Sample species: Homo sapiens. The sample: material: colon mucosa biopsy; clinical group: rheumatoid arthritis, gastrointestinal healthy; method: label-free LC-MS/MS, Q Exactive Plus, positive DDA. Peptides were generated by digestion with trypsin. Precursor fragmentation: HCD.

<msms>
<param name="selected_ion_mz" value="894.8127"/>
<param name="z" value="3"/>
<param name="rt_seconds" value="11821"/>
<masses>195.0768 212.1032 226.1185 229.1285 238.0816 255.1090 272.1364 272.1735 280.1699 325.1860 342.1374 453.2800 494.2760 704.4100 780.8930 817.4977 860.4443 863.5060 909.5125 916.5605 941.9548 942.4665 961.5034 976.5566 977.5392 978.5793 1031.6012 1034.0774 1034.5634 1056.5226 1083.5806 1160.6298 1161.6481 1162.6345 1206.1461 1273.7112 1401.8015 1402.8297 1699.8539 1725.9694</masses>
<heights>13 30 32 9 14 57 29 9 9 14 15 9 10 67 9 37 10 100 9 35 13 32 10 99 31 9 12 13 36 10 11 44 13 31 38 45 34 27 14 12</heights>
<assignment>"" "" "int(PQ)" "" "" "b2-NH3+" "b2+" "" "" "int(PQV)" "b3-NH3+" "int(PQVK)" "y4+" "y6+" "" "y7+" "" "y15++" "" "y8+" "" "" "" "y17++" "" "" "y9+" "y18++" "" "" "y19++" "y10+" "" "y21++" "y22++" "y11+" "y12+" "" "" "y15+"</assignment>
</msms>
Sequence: NR(cit)SSAVDPEPQVKLEDVLPLAFTR
Confidence in the match: confident
Mods: citrullination on R2
Elemental formula: C118H192N32O39
Explained intensity: 71%
Protein match: Heterochromatin protein 1-binding protein 3 (HP1BP3, Q5SSJ5)
Position in protein: 246-269
Measured neutral mass: 2681.416 Da